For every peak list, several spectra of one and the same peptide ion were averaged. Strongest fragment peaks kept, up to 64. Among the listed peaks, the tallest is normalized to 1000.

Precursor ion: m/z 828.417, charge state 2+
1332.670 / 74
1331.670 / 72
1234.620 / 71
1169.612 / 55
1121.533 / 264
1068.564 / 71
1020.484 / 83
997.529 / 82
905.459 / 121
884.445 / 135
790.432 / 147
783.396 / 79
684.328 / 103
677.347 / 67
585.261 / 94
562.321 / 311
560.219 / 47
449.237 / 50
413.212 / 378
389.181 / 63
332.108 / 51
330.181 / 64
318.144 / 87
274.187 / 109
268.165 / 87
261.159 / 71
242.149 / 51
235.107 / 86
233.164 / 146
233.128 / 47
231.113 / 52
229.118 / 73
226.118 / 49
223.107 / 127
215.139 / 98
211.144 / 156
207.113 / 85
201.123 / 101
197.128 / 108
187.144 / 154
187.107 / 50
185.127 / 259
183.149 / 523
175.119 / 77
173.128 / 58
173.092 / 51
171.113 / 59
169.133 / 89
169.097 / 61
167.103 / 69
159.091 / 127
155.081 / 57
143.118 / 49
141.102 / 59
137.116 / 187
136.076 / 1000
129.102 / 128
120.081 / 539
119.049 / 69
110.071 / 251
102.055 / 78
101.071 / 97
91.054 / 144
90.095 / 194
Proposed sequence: IF[+0.9840]SFTALTVVGDGNGR[+0.9840]
Reliability: tentative, 55%
Could also be: none of these (tentative, 45%)
Assignments:
  233.128 y2
  1234.620 b12-18
  120.081 imm. F

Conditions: organism=Escherichia coli. Frag. method: HCD.